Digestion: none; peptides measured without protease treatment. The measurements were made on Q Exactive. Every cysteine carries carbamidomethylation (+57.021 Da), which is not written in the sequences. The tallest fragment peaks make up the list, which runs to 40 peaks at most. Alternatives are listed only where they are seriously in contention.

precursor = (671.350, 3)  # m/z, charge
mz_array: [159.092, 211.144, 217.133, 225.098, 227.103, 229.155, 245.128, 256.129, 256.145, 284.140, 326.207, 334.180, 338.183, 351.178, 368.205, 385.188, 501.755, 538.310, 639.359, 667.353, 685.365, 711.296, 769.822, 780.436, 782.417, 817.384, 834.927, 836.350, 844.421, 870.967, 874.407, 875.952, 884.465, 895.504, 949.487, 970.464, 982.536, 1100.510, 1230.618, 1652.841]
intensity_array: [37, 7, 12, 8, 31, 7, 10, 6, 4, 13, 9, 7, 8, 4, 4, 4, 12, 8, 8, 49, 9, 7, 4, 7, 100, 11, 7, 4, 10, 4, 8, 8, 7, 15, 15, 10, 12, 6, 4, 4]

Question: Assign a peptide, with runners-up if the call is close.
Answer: FPLKEDNWSLPNRAVEP
Confidence in the match: almost certain, 99%

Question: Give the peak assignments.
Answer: 159.092 -> imm(W) | 211.144 -> internal PL | 217.133 -> a2 | 227.103 -> y2-H2O | 245.128 -> b2 | 334.180 -> y6-H2O++ | 368.205 -> internal PNR | 538.310 -> internal PNRAV | 667.353 -> y6-H2O | 685.365 -> y6 | 782.417 -> y7 | 834.927 -> b14++ | 844.421 -> b7 | 875.952 -> b15-NH3++ | 884.465 -> b15++ | 895.504 -> y8 | 982.536 -> y9 | 1100.510 -> b9-NH3 | 1230.618 -> b10

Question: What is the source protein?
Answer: Phospholipid transfer protein (Pltp, P55065, Mus musculus), residues 239 to 255.

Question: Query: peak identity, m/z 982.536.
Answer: m/z 982.536 corresponds to y9, i.e. the last 9 residues (SLPNRAVEP), charge 1+.

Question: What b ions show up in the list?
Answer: b2, b7, b10, b14 and b15.